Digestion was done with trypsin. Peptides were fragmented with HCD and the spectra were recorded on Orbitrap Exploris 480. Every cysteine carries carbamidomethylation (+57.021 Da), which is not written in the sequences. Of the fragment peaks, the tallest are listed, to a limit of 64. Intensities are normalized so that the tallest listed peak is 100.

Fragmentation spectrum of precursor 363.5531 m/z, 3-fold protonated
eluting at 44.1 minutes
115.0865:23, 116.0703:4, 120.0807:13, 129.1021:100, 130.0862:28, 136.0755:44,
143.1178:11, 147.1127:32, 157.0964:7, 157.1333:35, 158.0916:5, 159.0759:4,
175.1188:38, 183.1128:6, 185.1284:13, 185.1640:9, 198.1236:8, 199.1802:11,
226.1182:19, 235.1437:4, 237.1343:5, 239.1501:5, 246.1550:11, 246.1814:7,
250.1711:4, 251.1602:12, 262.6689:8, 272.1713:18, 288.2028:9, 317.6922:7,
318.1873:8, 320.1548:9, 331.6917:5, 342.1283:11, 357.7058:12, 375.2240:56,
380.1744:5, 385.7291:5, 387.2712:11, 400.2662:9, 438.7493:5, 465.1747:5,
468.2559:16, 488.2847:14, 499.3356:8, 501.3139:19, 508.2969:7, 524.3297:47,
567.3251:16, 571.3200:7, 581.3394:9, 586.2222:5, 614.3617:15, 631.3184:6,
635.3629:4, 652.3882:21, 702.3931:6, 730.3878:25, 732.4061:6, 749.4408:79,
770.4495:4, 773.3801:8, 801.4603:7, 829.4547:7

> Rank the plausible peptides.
{"LVRPDVYVK": "99%"}

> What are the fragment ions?
y_1-H2O 129.1021 | y_1-NH3 130.0862 | Imm-Y 136.0755 | y_1 147.1127 | a_2 185.1640 | y_2 246.1814 | y_7^2 438.7493 | y_8^2 488.2847 | b_5 581.3394